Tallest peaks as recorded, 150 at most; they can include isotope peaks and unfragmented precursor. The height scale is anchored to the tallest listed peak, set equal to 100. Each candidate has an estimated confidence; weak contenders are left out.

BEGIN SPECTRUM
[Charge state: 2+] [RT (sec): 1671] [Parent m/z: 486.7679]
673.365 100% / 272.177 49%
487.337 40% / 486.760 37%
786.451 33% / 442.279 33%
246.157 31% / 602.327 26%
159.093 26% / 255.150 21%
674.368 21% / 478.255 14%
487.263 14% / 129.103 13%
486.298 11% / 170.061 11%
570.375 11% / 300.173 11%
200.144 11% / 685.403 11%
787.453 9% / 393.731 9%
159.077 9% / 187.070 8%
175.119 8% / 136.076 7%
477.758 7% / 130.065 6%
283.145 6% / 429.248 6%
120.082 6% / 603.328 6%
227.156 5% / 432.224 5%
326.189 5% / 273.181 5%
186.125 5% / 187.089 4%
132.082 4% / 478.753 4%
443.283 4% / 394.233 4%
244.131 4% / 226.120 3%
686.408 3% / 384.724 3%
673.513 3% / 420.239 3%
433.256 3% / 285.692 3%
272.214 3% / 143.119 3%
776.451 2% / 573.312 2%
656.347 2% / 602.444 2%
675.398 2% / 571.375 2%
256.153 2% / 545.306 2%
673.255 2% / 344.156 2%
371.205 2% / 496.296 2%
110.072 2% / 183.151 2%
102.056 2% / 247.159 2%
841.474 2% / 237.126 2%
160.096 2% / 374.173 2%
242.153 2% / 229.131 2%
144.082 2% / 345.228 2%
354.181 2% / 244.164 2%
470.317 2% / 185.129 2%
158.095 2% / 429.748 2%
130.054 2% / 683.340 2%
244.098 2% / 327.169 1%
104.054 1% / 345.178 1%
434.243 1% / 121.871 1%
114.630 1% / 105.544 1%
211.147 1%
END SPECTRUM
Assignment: WLAGLADAR (very high, 99%)
Modified residues: none
Precursor mass error: +2.4 ppm
Bond coverage: 7 of 8
Protein match: Single-stranded-DNA-specific exonuclease RecJ (SAMN02745219_03269, A0A1M6LXP3)
Position in protein: 692-700
Precursor neutral mass: 971.521 Da
Termini: one end was not made by the enzyme
Peak assignments:
673.37	y7
272.18	a2
786.45	y8
246.16	y2
602.33	y6
159.09	imm W
674.37	y7 M+1
478.26	p-NH3²⁺
300.17	b2
787.45	y8 M+1
393.73	y8²⁺
159.08	int AD-CO
187.07	int AD
175.12	y1
477.76	p-H2O²⁺
603.33	y6 M+1
432.22	y4
273.18	a2 M+1
478.75	p-NH3²⁺ M+1
394.23	y8²⁺ M+1
384.72	y8-H2O²⁺
656.35	y7-NH3
545.31	y5
344.16	y3-NH3
371.21	b3
247.16	y2 M+1
160.10	imm W M+1
242.15	int LAG
229.13	y2-NH3
185.13	int LA
158.10	y1-NH3

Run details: The analysed material came from Desulfofundulus sp. TPOSR. Experimental condition: strain: TPOSR (DSM 110707); genome: GCF_011393055.1; material: cells; treatment: lactate (20 mM) as electron donor; time: mid-exponential phase. Enzyme used for proteolysis: trypsin. Acquisition details: instrument Orbitrap Exploris 480, fragmentation HCD.